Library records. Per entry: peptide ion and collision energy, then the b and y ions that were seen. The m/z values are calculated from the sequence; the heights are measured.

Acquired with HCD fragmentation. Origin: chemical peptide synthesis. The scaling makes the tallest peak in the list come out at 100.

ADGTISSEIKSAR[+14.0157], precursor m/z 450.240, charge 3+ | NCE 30
x=187.071, i=35.0, annotation=b2
x=189.135, i=15.0, annotation=y1
x=244.093, i=6.0, annotation=b3
x=260.172, i=2.0, annotation=y2
x=294.695, i=8.0, annotation=y5 2+
x=345.140, i=2.0, annotation=b4
x=347.204, i=31.0, annotation=y3
x=402.732, i=28.0, annotation=y7 2+
x=446.248, i=100.0, annotation=y8 2+
x=475.299, i=40.0, annotation=y4
x=502.790, i=64.0, annotation=y9 2+
x=553.314, i=18.0, annotation=y10 2+
x=581.825, i=58.0, annotation=y11 2+
x=588.383, i=25.0, annotation=y5
x=639.338, i=20.0, annotation=y12 2+
x=717.425, i=17.0, annotation=y6
x=804.457, i=36.0, annotation=y7
x=891.489, i=78.0, annotation=y8
x=1004.573, i=7.0, annotation=y9

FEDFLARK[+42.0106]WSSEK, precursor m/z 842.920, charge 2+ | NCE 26
x=147.113, i=31.0, annotation=y1
x=276.155, i=15.0, annotation=y2
x=277.118, i=14.0, annotation=b2
x=363.187, i=31.0, annotation=y3
x=392.145, i=25.0, annotation=b3
x=450.219, i=41.0, annotation=y4
x=539.214, i=6.0, annotation=b4
x=618.314, i=7.0, annotation=b9 2+
x=636.299, i=20.0, annotation=y5
x=647.351, i=100.0, annotation=y10 2+
x=652.298, i=8.0, annotation=b5
x=661.830, i=9.0, annotation=b10 2+
x=704.865, i=73.0, annotation=y11 2+
x=769.386, i=18.0, annotation=y12 2+
x=769.867, i=8.0, annotation=b12 2+
x=806.404, i=14.0, annotation=y6
x=879.436, i=11.0, annotation=b7
x=962.505, i=13.0, annotation=y7
x=1033.542, i=33.0, annotation=y8
x=1049.542, i=16.0, annotation=b8
x=1146.627, i=15.0, annotation=y9
x=1235.621, i=38.0, annotation=b9
x=1293.695, i=4.0, annotation=y10
x=1322.653, i=26.0, annotation=b10
x=1408.722, i=15.0, annotation=y11
x=1409.685, i=23.0, annotation=b11
x=1538.727, i=43.0, annotation=b12

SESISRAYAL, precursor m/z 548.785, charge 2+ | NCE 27
x=132.102, i=23.0, annotation=y1
x=203.139, i=30.0, annotation=y2
x=217.082, i=59.0, annotation=b2
x=304.114, i=16.0, annotation=b3
x=366.188, i=5.0, annotation=b7 2+
x=417.198, i=1.0, annotation=b4
x=440.748, i=2.0, annotation=y8 2+
x=447.719, i=4.0, annotation=b8 2+
x=483.238, i=7.0, annotation=b9 2+
x=593.341, i=6.0, annotation=y5
x=660.331, i=6.0, annotation=b6
x=680.373, i=47.0, annotation=y6
x=731.368, i=18.0, annotation=b7
x=793.457, i=19.0, annotation=y7
x=880.489, i=100.0, annotation=y8
x=894.432, i=38.0, annotation=b8
x=965.469, i=27.0, annotation=b9

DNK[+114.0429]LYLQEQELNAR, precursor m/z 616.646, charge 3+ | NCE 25
x=175.119, i=7.0, annotation=y1
x=230.077, i=13.0, annotation=b2
x=246.156, i=11.0, annotation=y2
x=301.666, i=1.0, annotation=y5 2+
x=360.199, i=41.0, annotation=y3
x=365.696, i=6.0, annotation=y6 2+
x=374.685, i=4.0, annotation=b5 2+
x=430.217, i=5.0, annotation=y7 2+
x=431.227, i=8.0, annotation=b6 2+
x=472.215, i=32.0, annotation=b3
x=473.283, i=64.0, annotation=y4
x=494.246, i=20.0, annotation=y8 2+
x=495.256, i=8.0, annotation=b7 2+
x=550.788, i=25.0, annotation=y9 2+
x=559.777, i=10.0, annotation=b8 2+
x=585.299, i=36.0, annotation=b4
x=602.326, i=88.0, annotation=y5
x=623.807, i=12.0, annotation=b9 2+
x=688.328, i=5.0, annotation=b10 2+
x=688.862, i=10.0, annotation=y11 2+
x=730.384, i=89.0, annotation=y6
x=748.362, i=50.0, annotation=b5
x=809.931, i=26.0, annotation=y12 2+
x=859.427, i=100.0, annotation=y7
x=861.446, i=36.0, annotation=b6
x=987.485, i=30.0, annotation=y8
x=989.505, i=17.0, annotation=b7
x=1100.569, i=9.0, annotation=y9
x=1118.548, i=8.0, annotation=b8
x=1246.606, i=3.0, annotation=b9
x=1263.633, i=8.0, annotation=y10
x=1375.649, i=2.0, annotation=b10

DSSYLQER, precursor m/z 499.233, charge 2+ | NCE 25
x=175.119, i=7.0, annotation=y1
x=203.066, i=21.0, annotation=b2
x=273.156, i=4.0, annotation=y4 2+
x=290.098, i=10.0, annotation=b3
x=304.162, i=14.0, annotation=y2
x=354.687, i=10.0, annotation=y5 2+
x=398.203, i=13.0, annotation=y6 2+
x=432.220, i=60.0, annotation=y3
x=441.719, i=4.0, annotation=y7 2+
x=453.162, i=6.0, annotation=b4
x=545.304, i=100.0, annotation=y4
x=566.246, i=5.0, annotation=b5
x=708.367, i=70.0, annotation=y5
x=795.400, i=63.0, annotation=y6

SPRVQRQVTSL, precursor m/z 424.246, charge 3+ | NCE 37
x=132.102, i=100.0, annotation=y1
x=185.092, i=6.2, annotation=b2
x=219.134, i=51.6, annotation=y2
x=341.193, i=11.3, annotation=b3
x=362.714, i=93.8, annotation=b6 2+
x=426.744, i=97.9, annotation=b7 2+
x=440.262, i=8.2, annotation=b4
x=465.772, i=7.2, annotation=y8 2+
x=476.278, i=32.0, annotation=b8 2+
x=526.802, i=33.0, annotation=b9 2+
x=547.309, i=27.8, annotation=y5
x=568.320, i=18.6, annotation=b5
x=570.318, i=19.6, annotation=b10 2+
x=592.349, i=3.1, annotation=y10 2+
x=724.421, i=11.3, annotation=b6
x=852.480, i=2.1, annotation=b7

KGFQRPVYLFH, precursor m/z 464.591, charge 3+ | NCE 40
x=156.077, i=100.0, annotation=y1
x=303.145, i=16.0, annotation=y2
x=407.240, i=2.0, annotation=b7 2+
x=416.229, i=2.0, annotation=y3
x=466.261, i=3.0, annotation=y7 2+
x=488.772, i=2.0, annotation=b8 2+
x=579.293, i=1.0, annotation=y4
x=632.335, i=2.0, annotation=y10 2+
x=976.536, i=2.0, annotation=b8

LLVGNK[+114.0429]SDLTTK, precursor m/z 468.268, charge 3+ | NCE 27
x=147.113, i=5.0, annotation=y1
x=227.175, i=29.0, annotation=b2
x=248.160, i=6.0, annotation=y2
x=326.244, i=1.0, annotation=b3
x=349.208, i=8.0, annotation=y3
x=453.748, i=6.0, annotation=y7 2+
x=462.292, i=9.0, annotation=y4
x=510.770, i=14.0, annotation=y8 2+
x=539.280, i=34.0, annotation=y9 2+
x=577.319, i=10.0, annotation=y5
x=578.322, i=2.0, annotation=b10 2+
x=588.815, i=100.0, annotation=y10 2+
x=645.357, i=20.0, annotation=y11 2+
x=664.351, i=27.0, annotation=y6
x=906.489, i=5.0, annotation=y7
x=1020.532, i=3.0, annotation=y8
x=1077.553, i=9.0, annotation=y9

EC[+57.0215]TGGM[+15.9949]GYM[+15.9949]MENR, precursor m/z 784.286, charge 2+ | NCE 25
x=175.119, i=16.0, annotation=y1
x=289.162, i=36.0, annotation=y2
x=290.081, i=34.0, annotation=b2
x=391.128, i=16.0, annotation=b3
x=418.204, i=32.0, annotation=y3
x=549.245, i=33.0, annotation=y4
x=560.715, i=4.0, annotation=y9 2+
x=589.225, i=23.0, annotation=y10 2+
x=639.749, i=66.0, annotation=y11 2+
x=652.207, i=6.0, annotation=b6
x=696.280, i=57.0, annotation=y5
x=719.765, i=20.0, annotation=y12 2+
x=859.344, i=23.0, annotation=y6
x=916.365, i=100.0, annotation=y7
x=1063.401, i=17.0, annotation=y8
x=1120.422, i=29.0, annotation=y9
x=1177.443, i=49.0, annotation=y10
x=1278.491, i=38.0, annotation=y11

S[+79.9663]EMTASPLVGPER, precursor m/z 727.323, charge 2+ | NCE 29
x=175.119, i=11.0, annotation=y1
x=297.048, i=12.0, annotation=b2
x=401.214, i=6.0, annotation=y3
x=428.089, i=17.0, annotation=b3
x=458.236, i=63.0, annotation=y4
x=529.136, i=6.0, annotation=b4
x=557.304, i=11.0, annotation=y5
x=767.441, i=100.0, annotation=y7
x=854.473, i=92.0, annotation=y8
x=925.510, i=69.0, annotation=y9
x=1026.558, i=90.0, annotation=y10
x=1157.598, i=16.0, annotation=y11

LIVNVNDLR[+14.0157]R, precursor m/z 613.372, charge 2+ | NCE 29
x=175.119, i=85.0, annotation=y1
x=227.175, i=100.0, annotation=b2
x=326.244, i=11.0, annotation=b3
x=440.287, i=8.0, annotation=b4
x=450.754, i=24.0, annotation=y7 2+
x=458.320, i=69.0, annotation=y3
x=500.288, i=78.0, annotation=y8 2+
x=539.355, i=6.0, annotation=b5
x=556.830, i=19.0, annotation=y9 2+
x=687.390, i=10.0, annotation=y5
x=768.425, i=11.0, annotation=b7
x=786.458, i=7.0, annotation=y6
x=900.501, i=8.0, annotation=y7
x=999.569, i=7.0, annotation=y8
x=1051.626, i=34.0, annotation=b9